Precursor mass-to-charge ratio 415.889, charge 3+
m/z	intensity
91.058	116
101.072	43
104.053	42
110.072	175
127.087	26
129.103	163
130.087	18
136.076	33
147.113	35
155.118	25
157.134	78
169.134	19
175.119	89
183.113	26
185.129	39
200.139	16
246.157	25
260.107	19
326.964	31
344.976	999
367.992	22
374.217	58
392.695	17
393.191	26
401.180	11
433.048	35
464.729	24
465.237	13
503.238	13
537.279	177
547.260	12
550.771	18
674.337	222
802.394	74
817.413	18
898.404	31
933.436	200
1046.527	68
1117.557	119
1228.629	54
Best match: KAIMQHYQAR - near certain, 99%
PTMs: none
Elemental formula: C54H88N18O14S
Monoisotopic mass: 1244.6448 Da
Explained intensity: 48%
Cleavages seen: 9 of 9
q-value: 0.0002
Fragment matches: y5 (674.337), y7 (933.436), y4 (537.279), Imm-H (110.072), y9 (1117.557), y1 (175.119), int AI-CO (157.134), y6 (802.394), y8 (1046.527), y3 (374.217), Imm-Q (101.072), Imm-M (104.053), int AI (185.129), Imm-Y (136.076), b2-NH3 (183.113), y6-NH3++ (393.191), y2 (246.157), int MQ (260.107), y9-NH3++ (550.771), b2 (200.139)

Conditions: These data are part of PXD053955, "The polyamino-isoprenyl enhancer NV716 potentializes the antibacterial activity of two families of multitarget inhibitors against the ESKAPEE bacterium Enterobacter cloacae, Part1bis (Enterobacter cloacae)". The analysed material came from Enterobacter cloacae. Sample conditions: strain: ATCC 23355; material: cell lysate; extract: streptavidin enrichment of click-labelled proteins. The sample was digested using trypsin. Source instrument: Q Exactive Plus. Fragment peaks have been charge-reduced to 1+ wherever their charge could be determined.